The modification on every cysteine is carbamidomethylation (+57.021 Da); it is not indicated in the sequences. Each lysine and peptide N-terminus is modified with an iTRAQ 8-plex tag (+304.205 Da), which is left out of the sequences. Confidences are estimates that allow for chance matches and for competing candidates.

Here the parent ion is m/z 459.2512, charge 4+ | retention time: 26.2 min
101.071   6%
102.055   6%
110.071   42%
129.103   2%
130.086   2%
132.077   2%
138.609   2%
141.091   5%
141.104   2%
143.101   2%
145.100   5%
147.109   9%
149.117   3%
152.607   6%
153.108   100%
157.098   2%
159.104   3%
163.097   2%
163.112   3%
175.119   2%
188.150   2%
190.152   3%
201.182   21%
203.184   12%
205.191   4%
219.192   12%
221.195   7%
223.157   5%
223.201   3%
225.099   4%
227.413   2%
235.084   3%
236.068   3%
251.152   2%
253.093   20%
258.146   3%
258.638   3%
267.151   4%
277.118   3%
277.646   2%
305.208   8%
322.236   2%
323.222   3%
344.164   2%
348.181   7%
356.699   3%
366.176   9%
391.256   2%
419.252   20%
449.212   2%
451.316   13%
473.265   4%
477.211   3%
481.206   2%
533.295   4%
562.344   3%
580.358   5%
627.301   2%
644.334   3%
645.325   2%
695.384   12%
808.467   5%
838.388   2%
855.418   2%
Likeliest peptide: NNQIDHIDEK (0.99)
PTMs: only the fixed ones
Chemical formula: C64[13C]14H128N22[15N]2O26
Calculated mass: 1832.9842 Da
Mass error: -4.6 ppm
Explained intensity: 29%
Measured neutral mass: 1832.976 Da
Peak labels: imm H = 110.071 | b1 = 419.252 | y1 = 451.316 | y3 = 695.384 | int. IDH = 366.176 | imm Q = 101.071 | imm E = 102.055 | y2 = 580.358 | y4 = 808.467 | b2 = 533.295 | y5++ = 473.265 | y2-H2O = 562.344 | a1 = 391.256

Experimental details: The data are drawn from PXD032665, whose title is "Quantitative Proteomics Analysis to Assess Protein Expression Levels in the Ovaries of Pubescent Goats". Species of origin: Capra hircus. The sample: strain: Anhui white goat; material: ovary; itraq mix: prepubertal and pubertal ovaries. The peptides result from digestion with trypsin. What were the spectra measured on? Q Exactive HF.